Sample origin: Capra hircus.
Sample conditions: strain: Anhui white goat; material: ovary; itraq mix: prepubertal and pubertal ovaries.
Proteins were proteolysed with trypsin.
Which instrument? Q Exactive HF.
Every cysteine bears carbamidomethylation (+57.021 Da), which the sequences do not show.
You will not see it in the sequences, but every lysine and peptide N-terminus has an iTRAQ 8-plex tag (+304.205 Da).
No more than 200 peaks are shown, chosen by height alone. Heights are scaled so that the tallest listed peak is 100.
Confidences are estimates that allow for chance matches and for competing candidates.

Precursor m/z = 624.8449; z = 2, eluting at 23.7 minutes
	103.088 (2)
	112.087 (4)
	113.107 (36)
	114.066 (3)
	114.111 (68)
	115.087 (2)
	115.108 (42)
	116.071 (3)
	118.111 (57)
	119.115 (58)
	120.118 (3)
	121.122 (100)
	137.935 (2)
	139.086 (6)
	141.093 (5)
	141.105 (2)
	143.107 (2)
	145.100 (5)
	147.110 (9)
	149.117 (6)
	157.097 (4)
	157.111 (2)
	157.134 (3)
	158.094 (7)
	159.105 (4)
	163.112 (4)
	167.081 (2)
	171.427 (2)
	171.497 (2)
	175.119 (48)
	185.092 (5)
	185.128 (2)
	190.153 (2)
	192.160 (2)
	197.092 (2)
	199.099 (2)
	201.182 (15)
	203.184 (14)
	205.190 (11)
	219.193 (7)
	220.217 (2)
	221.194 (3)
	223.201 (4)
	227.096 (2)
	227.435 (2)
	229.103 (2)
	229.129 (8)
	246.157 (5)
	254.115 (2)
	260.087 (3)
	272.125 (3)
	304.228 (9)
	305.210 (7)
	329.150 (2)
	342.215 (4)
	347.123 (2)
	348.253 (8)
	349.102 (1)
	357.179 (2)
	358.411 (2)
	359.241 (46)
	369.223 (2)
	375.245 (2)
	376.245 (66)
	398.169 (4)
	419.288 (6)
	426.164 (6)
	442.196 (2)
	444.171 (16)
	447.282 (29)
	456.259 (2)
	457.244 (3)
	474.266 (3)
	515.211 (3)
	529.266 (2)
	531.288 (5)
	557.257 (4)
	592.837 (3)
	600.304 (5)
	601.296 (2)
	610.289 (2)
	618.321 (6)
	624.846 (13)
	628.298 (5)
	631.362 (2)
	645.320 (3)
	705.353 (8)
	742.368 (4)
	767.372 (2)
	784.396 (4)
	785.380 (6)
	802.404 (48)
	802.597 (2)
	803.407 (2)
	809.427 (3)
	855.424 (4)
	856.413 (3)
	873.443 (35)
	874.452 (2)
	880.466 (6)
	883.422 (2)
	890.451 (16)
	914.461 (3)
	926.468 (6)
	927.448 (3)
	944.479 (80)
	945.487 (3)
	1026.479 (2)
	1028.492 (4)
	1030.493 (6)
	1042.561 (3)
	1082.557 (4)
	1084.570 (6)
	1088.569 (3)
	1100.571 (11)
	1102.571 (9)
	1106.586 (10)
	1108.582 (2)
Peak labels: reporter at 121.122, reporter at 114.111, b1 at 376.245, reporter at 119.115, reporter at 118.111, y8 at 802.404, y1 at 175.119, y3 at 359.241, reporter at 115.108, reporter at 113.107, y9 at 873.443, b2 at 447.282, int. PSSGD at 444.171, b7 at 890.451, precursor(2+) at 624.846, a1 at 348.253, y7 at 705.353, y2-17 at 229.129, y1-17 at 158.094, cleaved tag at 305.210, y8-17 at 785.380, a2 at 419.288, y6 at 618.321, y6-18 at 600.304, y5 at 531.288, y2 at 246.157, int. PS at 185.092, immonium R-17 at 112.087, y9-18 at 855.424, y3-17 at 342.215, int. PS-28 at 157.097, int. PSSGDL at 557.257, y8-18 at 784.396, int. SGD at 260.087, int. PSS at 272.125, y9-17 at 856.413, int. LA-28 at 157.134, y4-17 at 457.244, reporter at 120.118, y4 at 474.266, y8+i at 803.407, y6-17 at 601.296, int. LA at 185.128, int. PSS-18 at 254.115, int. GDLA at 357.179, y9+i at 874.452, y4-18 at 456.259, int. PS-18 at 167.081
Sequence: AAPSSGDLAR 99%
Modified residues: only the fixed ones; Formula: C45[13C]7H89N16[15N]O18; Mass error: -1.9 ppm; Intensity explained: 70%; Neutral mass: 1247.675 Da